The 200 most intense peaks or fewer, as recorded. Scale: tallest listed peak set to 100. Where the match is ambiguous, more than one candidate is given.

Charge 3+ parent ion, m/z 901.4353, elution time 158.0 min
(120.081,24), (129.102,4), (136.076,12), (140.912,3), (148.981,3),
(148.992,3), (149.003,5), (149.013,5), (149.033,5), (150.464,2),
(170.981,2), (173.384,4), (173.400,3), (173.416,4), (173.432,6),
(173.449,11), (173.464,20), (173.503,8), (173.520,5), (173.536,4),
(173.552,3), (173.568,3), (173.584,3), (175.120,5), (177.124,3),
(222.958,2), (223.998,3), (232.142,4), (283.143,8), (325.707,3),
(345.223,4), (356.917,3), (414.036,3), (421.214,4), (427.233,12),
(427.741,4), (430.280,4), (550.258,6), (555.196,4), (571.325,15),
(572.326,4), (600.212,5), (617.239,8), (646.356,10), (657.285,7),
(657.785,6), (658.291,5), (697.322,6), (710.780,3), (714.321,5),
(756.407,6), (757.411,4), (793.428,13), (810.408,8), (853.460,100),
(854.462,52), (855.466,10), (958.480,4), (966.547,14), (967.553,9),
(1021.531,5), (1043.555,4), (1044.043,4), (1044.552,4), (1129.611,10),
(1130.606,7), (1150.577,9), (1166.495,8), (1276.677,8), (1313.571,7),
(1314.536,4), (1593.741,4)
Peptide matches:
#1 C[+58.0055]LGNGNPPPEEFLFYLPGQPEGIR [90%]
Modified residues: carboxymethylation on C1
Chemical formula: C123H180N30O37S
Precursor mass error: -0.2 ppm
Backbone bonds with an ion: 11 of 23
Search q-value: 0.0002
Observed mass: 2701.284 Da
Order taken from the database: C1-N6, P7-E11, G18-Q19, P20-E21, G22-I23
Peak identities: immonium F = 120.08, immonium Y = 136.08, y1 = 175.12, PGQ internal = 283.14, y3 = 345.22, PPPE internal = 421.21, y8²⁺ = 427.23, PPPEE internal = 550.26, y5 = 571.33, y5+i = 572.33, b6-NH3 = 600.21, b6 = 617.24, PPPEEF internal = 697.32, y7 = 756.41, y7+i = 757.41, y8 = 853.46, y8+i = 854.46, y8+2i = 855.47, y9 = 966.55, y9+i = 967.55, y18²⁺ = 1043.56, y10 = 1129.61, y10+i = 1130.61, b11 = 1166.50, y11 = 1276.68, b12 = 1313.57

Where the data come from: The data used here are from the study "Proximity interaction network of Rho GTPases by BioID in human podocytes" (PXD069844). The biological material was derived from Homo sapiens. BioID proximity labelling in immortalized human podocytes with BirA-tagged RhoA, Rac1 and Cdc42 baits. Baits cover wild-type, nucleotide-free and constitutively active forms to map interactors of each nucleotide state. Protease for the digest: trypsin. The instrument was Orbitrap Fusion.